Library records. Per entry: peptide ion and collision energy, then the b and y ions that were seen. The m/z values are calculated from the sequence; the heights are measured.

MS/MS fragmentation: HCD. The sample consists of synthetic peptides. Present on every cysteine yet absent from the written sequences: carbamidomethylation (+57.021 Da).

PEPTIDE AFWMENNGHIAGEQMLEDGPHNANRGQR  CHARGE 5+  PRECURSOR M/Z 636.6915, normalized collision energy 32
{175.119, 141} "y(1)"
{219.113, 209} "b(2)"
{303.178, 26} "y(2)"
{350.516, 18} "y(9)+++"
{369.524, 77} "y(10)+++"
{405.192, 80} "b(3)"
{407.866, 31} "y(11)+++"
{408.215, 50} "y(7)++"
{450.880, 29} "y(12)+++"
{476.745, 21} "y(8)++"
{488.575, 47} "y(13)+++"
{525.271, 85} "y(9)++"
{532.255, 23} "y(14)+++"
{553.782, 999} "y(10)++"
{611.295, 417} "y(11)++"
{675.817, 594} "y(12)++"
{732.359, 428} "y(13)++"
{797.879, 224} "y(14)++"
{861.908, 78} "y(15)++"
{925.753, 65} "y(25)+++"
{926.429, 64} "y(16)++"
{954.940, 70} "y(17)++"
{990.459, 170} "y(18)++"
{1047.001, 76} "y(19)++"

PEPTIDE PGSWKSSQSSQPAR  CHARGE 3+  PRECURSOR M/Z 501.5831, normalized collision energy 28
{155.081, 162} "b(2)"
{172.108, 45} "y(3)++"
{175.119, 81} "y(1)"
{242.114, 54} "b(3)"
{279.653, 30} "y(5)++"
{343.209, 500} "y(3)"
{365.680, 36} "b(7)++"
{428.193, 65} "b(4)"
{429.709, 88} "b(8)++"
{430.715, 45} "y(8)++"
{471.267, 129} "y(4)"
{473.225, 62} "b(9)++"
{516.741, 33} "b(10)++"
{538.278, 142} "y(10)++"
{556.288, 41} "b(5)"
{558.299, 248} "y(5)"
{580.770, 76} "b(11)++"
{629.297, 45} "b(12)++"
{631.318, 113} "y(11)++"
{645.331, 378} "y(6)"
{674.834, 347} "y(12)++"
{703.345, 999} "y(13)++"
{858.410, 36} "b(8)"
{860.422, 55} "y(8)"
{947.454, 92} "y(9)"
{1032.474, 34} "b(10)"

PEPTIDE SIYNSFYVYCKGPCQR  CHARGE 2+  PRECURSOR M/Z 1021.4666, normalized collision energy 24
{201.123, 116} "b(2)"
{560.261, 157} "y(4)"
{617.282, 739} "y(5)"
{712.330, 127} "b(6)"
{745.377, 282} "y(6)"
{782.855, 168} "y(12)++"
{839.877, 497} "y(13)++"
{875.393, 126} "b(7)"
{905.408, 410} "y(7)"
{921.409, 999} "y(14)++"
{974.462, 153} "b(8)"
{1068.471, 934} "y(8)"
{1167.540, 497} "y(9)"
{1330.603, 537} "y(10)"
{1477.672, 167} "y(11)"
{1678.746, 143} "y(13)"

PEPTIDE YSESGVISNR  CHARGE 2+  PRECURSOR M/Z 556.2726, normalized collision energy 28
{175.119, 450} "y(1)"
{251.103, 418} "b(2)"
{376.194, 421} "y(3)"
{380.145, 159} "b(3)"
{489.278, 605} "y(4)"
{588.346, 202} "y(5)"
{645.368, 601} "y(6)"
{732.400, 999} "y(7)"
{736.351, 202} "b(7)"
{861.442, 686} "y(8)"
{948.474, 331} "y(9)"

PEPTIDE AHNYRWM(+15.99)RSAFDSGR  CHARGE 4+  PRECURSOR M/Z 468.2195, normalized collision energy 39
{175.119, 235} "y(1)"
{209.103, 612} "b(2)"
{217.603, 7} "y(4)++"
{232.140, 94} "y(2)"
{291.138, 24} "y(5)++"
{319.172, 999} "y(3)"
{321.659, 24} "b(5)++"
{323.146, 61} "b(3)"
{370.172, 7} "y(7)++"
{377.847, 6} "b(8)+++"
{434.199, 454} "y(4)"
{448.223, 61} "y(8)++"
{462.223, 25} "y(11)+++"
{486.210, 21} "b(4)"
{516.577, 26} "y(12)+++"
{521.740, 10} "y(9)++"
{554.592, 74} "y(13)+++"
{566.267, 16} "b(8)++"
{581.268, 184} "y(5)"
{600.278, 18} "y(14)+++"
{614.780, 18} "y(10)++"
{652.305, 208} "y(6)"
{739.337, 150} "y(7)"

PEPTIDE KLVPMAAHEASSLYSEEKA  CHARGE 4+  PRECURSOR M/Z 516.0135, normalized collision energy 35
{218.150, 311} "y(2)"
{242.186, 110} "b(2)"
{282.137, 94} "y(5)++"
{341.255, 440} "b(3)"
{347.193, 353} "y(3)"
{363.669, 207} "y(6)++"
{424.744, 58} "b(8)++"
{438.307, 44} "b(4)"
{476.235, 149} "y(4)"
{489.265, 312} "b(9)++"
{498.235, 70} "y(14)+++"
{500.262, 59} "b(14)+++"
{524.784, 419} "b(10)++"
{563.267, 999} "y(5)"
{568.300, 291} "b(11)++"
{611.816, 360} "b(12)++"
{668.358, 172} "b(13)++"
{711.422, 56} "b(7)"
{726.330, 386} "y(6)"
{848.481, 43} "b(8)"

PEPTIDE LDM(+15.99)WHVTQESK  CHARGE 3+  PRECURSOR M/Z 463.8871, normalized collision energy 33
{147.113, 553} "y(1)"
{182.097, 136} "y(3)++"
{229.118, 140} "b(2)"
{234.145, 587} "y(2)"
{246.127, 35} "y(4)++"
{350.150, 74} "b(5)++"
{363.187, 115} "y(3)"
{376.154, 45} "b(3)"
{414.714, 286} "y(7)++"
{491.246, 163} "y(4)"
{507.754, 275} "y(8)++"
{581.271, 334} "y(9)++"
{592.294, 562} "y(5)"
{638.785, 999} "y(10)++"
{691.362, 343} "y(6)"
{828.421, 520} "y(7)"
{1014.500, 75} "y(8)"

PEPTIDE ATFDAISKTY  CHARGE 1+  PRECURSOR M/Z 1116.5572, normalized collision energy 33
{173.092, 135} "b(2)"
{182.081, 23} "y(1)"
{283.129, 124} "y(2)"
{411.224, 279} "y(3)"
{435.187, 678} "b(4)"
{498.256, 451} "y(4)"
{506.225, 999} "b(5)"
{611.340, 107} "y(5)"
{619.309, 230} "b(6)"
{682.377, 106} "y(6)"
{706.341, 127} "b(7)"
{797.404, 45} "y(7)"
{834.436, 53} "b(8)"
{935.483, 402} "b(9)"
{944.472, 23} "y(8)"